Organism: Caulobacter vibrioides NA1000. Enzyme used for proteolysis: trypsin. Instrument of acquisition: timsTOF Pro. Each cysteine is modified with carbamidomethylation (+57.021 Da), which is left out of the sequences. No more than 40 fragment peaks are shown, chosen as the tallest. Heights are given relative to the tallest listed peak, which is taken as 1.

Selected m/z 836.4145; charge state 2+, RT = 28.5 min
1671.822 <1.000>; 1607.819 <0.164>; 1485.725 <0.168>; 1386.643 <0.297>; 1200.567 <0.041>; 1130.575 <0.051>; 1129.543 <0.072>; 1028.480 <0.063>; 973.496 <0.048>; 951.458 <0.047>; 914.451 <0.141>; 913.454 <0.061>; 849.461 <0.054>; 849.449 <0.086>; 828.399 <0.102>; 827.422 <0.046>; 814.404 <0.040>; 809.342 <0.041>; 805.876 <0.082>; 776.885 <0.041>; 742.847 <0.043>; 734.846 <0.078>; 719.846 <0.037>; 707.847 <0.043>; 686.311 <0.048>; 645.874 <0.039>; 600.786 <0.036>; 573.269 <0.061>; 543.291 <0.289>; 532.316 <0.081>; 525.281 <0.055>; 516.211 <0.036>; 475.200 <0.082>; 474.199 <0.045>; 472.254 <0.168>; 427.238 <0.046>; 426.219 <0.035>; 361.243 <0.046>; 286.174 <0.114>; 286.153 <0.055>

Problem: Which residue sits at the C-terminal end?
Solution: That is lysine (K).

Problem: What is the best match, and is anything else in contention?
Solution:
* SVVWATDPM(ox)HGNTLK | 0.99

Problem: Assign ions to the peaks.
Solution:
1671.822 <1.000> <prec>; 1607.819 <0.164> <n/a>; 1485.725 <0.168> <y13>; 1386.643 <0.297> <y12>; 1200.567 <0.041> <y11>; 1130.575 <0.051> <n/a>; 1129.543 <0.072> <n/a>; 1028.480 <0.063> <y9>; 973.496 <0.048> <n/a>; 951.458 <0.047> <n/a>; 914.451 <0.141> <n/a>; 913.454 <0.061> <y8>; 849.461 <0.054> <y8-CH4SO>; 849.449 <0.086> <n/a>; 828.399 <0.102> <n/a>; 827.422 <0.046> <n/a>; 814.404 <0.040> <n/a>; 809.342 <0.041> <n/a>; 805.876 <0.082> <n/a>; 776.885 <0.041> <n/a>; 742.847 <0.043> <n/a>; 734.846 <0.078> <y13-NH3^2+>; 719.846 <0.037> <n/a>; 707.847 <0.043> <n/a>; 686.311 <0.048> <n/a>; 645.874 <0.039> <n/a>; 600.786 <0.036> <y11^2+>; 573.269 <0.061> <n/a>; 543.291 <0.289> <b5>; 532.316 <0.081> <n/a>; 525.281 <0.055> <b5-H2O>; 516.211 <0.036> <n/a>; 475.200 <0.082> <n/a>; 474.199 <0.045> <int(WATD)>; 472.254 <0.168> <b4>; 427.238 <0.046> <n/a>; 426.219 <0.035> <n/a>; 361.243 <0.046> <y3>; 286.174 <0.114> <b3>; 286.153 <0.055> <n/a>

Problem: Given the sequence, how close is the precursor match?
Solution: From the calculated m/z, 836.4116, an error of +3.5 ppm follows.

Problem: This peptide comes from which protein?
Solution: Phospho-2-dehydro-3-deoxyheptonate aldolase (CCNA_02385, A0A0H3CBY3), residues 346 to 360.

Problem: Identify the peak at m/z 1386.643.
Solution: Peak m/z 1386.643 -> y12: the last 12 residues (WATDPMHGNTLK), charge 1+.